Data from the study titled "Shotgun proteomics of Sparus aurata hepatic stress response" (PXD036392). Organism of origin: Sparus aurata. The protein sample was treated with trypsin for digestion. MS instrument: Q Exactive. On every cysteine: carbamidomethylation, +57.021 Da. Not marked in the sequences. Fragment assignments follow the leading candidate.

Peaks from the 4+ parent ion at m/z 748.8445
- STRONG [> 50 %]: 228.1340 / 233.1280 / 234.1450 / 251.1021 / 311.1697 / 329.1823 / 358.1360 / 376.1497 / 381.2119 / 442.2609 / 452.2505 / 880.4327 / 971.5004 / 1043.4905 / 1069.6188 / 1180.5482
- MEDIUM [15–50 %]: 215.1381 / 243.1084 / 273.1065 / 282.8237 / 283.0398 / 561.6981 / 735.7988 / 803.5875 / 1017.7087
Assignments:
- y2 +SK, 234.1450
- y3 +F, 381.2119
- y4 +A, 452.2505
- y7 +HQY, 880.4327
- y8 +Y, 1043.4905
- y9 +H, 1180.5482
- b2 +IN, 228.1340
- b3 +T, 329.1823
- b4 +L, 442.2609
- b3-H2O, 311.1697
- internal TL, 215.1381
- internal NQ, 243.1084
- internal NQD, 358.1360
- internal PYD, 376.1497
Proposed peptide: INTLNQDTPYDYGSVMHYHQYAFSK, strong
Monoisotopic mass: 2991.3498 Da
Error: -0.3 ppm
Share of listed intensity explained: 59%
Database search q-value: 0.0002
Source protein: Metalloendopeptidase (LOC115586111, A0A671X9Q6)
Stretches of unproven order: I1-N2, N5-M16, H19-Y21, S24-K25